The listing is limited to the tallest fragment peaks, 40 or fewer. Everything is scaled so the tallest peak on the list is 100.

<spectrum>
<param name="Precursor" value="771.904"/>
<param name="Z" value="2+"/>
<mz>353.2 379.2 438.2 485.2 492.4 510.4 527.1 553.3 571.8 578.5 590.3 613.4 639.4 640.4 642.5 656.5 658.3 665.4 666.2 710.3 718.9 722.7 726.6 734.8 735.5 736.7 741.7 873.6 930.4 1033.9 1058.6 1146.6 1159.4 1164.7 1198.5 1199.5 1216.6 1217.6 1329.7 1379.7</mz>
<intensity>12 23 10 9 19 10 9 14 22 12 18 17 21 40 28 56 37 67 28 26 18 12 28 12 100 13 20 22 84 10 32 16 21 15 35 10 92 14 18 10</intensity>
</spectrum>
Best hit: VNIGTQGYAFIMTK (confident)
Molecular formula: C70H111N17O20S
Monoisotopic mass: 1541.7912 Da
Share of listed intensity explained: 50%
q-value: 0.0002
From protein: Methyl-accepting chemotaxis protein McpA (mcpA, P39214)
Protein positions: 195-208
Organism: Bacillus subtilis
Stretches of unproven order: G4-T5, G7-Y8, M12-K14
Labelled peaks: {"y3": 379.2, "y4": 492.4, "y5": 639.4, "y6": 710.3, "y8": 930.4, "y9": 1058.6, "y11": 1216.6, "y12": 1329.7, "y12^2": 665.4, "y13^2": 722.7, "b5": 485.2, "b6": 613.4, "b11": 1164.7, "y12-H2O^2": 656.5, "b11-H2O": 1146.6, "b13-NH3": 1379.7, "y11 13C": 1217.6}

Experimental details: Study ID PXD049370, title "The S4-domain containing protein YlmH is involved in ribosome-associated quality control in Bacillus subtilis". Sample species: Bacillus subtilis subsp. subtilis str. 168. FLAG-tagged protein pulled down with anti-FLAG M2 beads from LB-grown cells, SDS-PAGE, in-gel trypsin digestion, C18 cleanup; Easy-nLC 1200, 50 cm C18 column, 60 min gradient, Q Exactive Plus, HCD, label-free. Experimental condition: strain: 168; material: cells; medium: LB; extract: anti-FLAG affinity pull-down, in-gel tryptic digest. The protein sample was treated with trypsin for digestion. Analysis was carried out on Q Exactive Plus. The fragment scans are low resolution (about ±0.5 m/z).